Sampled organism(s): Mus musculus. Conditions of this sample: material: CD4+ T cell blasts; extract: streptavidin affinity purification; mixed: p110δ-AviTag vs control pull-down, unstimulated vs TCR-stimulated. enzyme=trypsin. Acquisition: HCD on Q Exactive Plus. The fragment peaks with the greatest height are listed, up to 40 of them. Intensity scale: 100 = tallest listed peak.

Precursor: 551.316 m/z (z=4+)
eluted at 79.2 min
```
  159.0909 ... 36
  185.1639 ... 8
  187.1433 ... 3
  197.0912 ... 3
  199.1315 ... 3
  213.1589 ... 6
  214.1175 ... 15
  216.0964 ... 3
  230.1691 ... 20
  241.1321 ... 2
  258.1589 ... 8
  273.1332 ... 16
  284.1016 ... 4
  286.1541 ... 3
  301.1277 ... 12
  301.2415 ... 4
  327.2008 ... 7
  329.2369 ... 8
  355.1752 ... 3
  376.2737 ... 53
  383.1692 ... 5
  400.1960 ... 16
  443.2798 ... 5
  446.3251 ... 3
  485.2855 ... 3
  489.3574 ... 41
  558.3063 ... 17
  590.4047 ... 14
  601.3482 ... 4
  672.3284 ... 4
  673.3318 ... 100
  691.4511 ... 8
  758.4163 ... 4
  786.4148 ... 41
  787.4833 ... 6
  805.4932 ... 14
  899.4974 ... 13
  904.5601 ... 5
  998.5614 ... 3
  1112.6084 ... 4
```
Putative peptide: (+229.16)-VNDDIIVNWVNTTLK(+229.16)
Confidence: confident
Modifications: a TMT 6/10/11-plex tag on the N-terminus and a TMT 6/10/11-plex tag on K15
Monoisotopic mass: 2201.2462 Da
Explained intensity: 93%
Backbone bonds with an ion: 14 of 14
Species: Mus musculus
Observed mass: 2201.235 Da
Residues whose order the peaks leave open: none
Identified fragments:
Imm-W: 159.09
internal IV-CO: 185.16
internal IV: 213.16
internal VN: 214.12
internal NT: 216.10
whole tag: 230.17
internal WV-CO: 258.16
internal NW-CO: 273.13
internal WV: 286.15
internal NW: 301.13
a(1): 301.24
internal IVN: 327.20
b(1): 329.24
y(1): 376.27
internal VNW: 400.20
b(2): 443.28
y(2): 489.36
b(3): 558.31
y(3): 590.40
b(4): 673.33
y(4): 691.45
a(5): 758.42
b(5): 786.41
y(5)-H2O: 787.48
y(5): 805.49
b(6): 899.50
y(6): 904.56
b(7): 998.56
b(8): 1112.61